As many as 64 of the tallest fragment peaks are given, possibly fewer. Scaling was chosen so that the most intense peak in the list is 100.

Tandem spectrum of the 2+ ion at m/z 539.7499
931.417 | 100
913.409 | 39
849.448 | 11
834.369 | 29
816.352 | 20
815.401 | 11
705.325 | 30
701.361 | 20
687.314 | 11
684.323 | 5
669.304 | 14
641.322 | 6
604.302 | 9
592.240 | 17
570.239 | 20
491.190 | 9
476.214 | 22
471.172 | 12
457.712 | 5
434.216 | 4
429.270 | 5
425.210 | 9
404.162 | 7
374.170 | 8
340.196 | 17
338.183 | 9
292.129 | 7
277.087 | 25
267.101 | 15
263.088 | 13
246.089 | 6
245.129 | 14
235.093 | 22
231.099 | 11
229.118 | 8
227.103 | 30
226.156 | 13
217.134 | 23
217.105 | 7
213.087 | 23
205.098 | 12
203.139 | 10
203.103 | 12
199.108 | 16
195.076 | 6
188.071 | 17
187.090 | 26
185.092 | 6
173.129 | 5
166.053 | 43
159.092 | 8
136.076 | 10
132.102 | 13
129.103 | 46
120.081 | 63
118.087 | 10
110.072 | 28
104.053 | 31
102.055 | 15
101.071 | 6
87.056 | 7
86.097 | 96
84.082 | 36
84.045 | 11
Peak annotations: 84.045 -> E-H2O immonium, 86.097 -> L/I immonium, 102.055 -> E immonium, 104.053 -> M immonium, 110.072 -> H immonium, 120.081 -> F immonium, 166.053 -> y1, 199.108 -> int(PE-CO), 203.103 -> y2-CH4SO, 217.134 -> a2, 227.103 -> int(PE), 245.129 -> b2, 267.101 -> y2, 374.170 -> b3, 404.162 -> y3, 491.190 -> y4, 592.240 -> y5, 641.322 -> y6-CH4SO, 687.314 -> y6-H2O, 705.325 -> y6, 816.352 -> y7-H2O, 834.369 -> y7, 913.409 -> y8-H2O, 931.417 -> y8
Best candidate: FPELTSHTM[Oxidation]
Estimated probability: 99%
Alternative assignments: none
Elemental formula: C47H71N11O16S; Intensity explained: 56%; Source protein: AP-4 complex accessory subunit RUSC2 (RUSC2, Q8N2Y8); Order not fixed by the main ion series: none

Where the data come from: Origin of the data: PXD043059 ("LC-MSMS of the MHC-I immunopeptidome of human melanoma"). Material from Homo sapiens was analysed. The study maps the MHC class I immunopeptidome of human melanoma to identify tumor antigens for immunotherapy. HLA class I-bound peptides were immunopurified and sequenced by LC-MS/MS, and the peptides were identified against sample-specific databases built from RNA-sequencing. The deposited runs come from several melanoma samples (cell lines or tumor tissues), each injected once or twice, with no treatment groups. Sample conditions: extract: MHC class I immunoprecipitated peptides. Enzyme: none (no digestion step). Instrument: orbitrap.